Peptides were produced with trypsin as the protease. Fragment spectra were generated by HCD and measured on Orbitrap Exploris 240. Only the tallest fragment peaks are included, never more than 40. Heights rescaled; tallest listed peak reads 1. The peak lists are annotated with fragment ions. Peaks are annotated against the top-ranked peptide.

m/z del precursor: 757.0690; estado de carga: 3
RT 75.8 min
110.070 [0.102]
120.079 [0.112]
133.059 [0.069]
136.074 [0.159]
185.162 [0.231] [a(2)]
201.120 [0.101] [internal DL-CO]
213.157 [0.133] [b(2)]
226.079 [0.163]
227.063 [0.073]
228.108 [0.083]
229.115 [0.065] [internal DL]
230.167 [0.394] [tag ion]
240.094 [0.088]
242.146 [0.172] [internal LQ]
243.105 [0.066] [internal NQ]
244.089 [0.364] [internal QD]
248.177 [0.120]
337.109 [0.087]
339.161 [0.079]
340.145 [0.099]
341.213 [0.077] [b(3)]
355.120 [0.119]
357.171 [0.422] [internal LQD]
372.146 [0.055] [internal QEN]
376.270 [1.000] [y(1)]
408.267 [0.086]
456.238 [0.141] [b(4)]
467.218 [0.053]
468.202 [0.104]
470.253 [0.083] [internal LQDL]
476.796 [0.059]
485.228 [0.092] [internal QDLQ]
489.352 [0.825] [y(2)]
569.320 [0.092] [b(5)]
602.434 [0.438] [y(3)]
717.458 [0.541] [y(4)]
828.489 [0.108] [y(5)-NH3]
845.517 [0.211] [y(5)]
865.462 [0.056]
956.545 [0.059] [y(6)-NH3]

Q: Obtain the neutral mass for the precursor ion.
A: 2268.185 Da, obtained as 3 × (m/z − 1.00728).

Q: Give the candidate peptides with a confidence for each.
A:
1. VLQDLQLDQENQQDLLK[TMT6plex]	99%

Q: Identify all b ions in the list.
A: b2, b3, b4 and b5.

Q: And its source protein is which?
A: Leucine zipper transcription factor-like protein 1 (Lztfl1, Q9JHQ5), residues 188 to 204.

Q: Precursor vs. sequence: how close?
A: Theoretical m/z = 757.0794, thus error = -13.8 ppm.

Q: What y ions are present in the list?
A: y1, y2, y3, y4 and y5.